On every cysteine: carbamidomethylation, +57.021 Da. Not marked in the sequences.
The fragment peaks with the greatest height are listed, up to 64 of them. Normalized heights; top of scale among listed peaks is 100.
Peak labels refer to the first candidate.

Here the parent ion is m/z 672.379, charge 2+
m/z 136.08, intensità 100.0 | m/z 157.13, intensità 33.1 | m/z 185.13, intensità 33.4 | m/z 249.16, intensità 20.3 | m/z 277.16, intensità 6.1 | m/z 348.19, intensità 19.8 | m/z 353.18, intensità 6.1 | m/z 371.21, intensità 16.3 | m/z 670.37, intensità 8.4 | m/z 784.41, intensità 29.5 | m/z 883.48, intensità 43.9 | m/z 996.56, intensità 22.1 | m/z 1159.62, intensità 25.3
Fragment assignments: 136.08 is Y immonium; 157.13 is a2+; 185.13 is b2+; 249.16 is LY-CO internal; 277.16 is LY internal; 348.19 is b3+; 371.21 is y2+; 670.37 is y4+; 784.41 is y5+; 883.48 is y6+; 996.56 is y7+; 1159.62 is b9+
Best hit: ALYLVNWIWR(+10)
Confidence in the match: high
Close rivals: none close
Mods: a heavy SILAC label on R10
Molecular formula: C61[13C]6H96N12[15N]4O13
Theoretical neutral mass: 1342.7425 Da
Share of listed intensity explained: 98%
Cleavages seen: 7 of 9
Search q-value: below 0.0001
Taxon: Homo sapiens
Residues whose order the peaks leave open: A1-L2, W7-I8

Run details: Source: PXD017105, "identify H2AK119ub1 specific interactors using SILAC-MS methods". Sample species: Homo sapiens. The sample: strain: HEK293T; material: nuclear extract pull-down; extract: mononucleosome pull-down, in-gel digest; bait: H2AK119ub1 mononucleosome and unmodified H2A mononucleosome mixed. The sample was digested using trypsin. Spectra were recorded on Q Exactive using HCD fragmentation.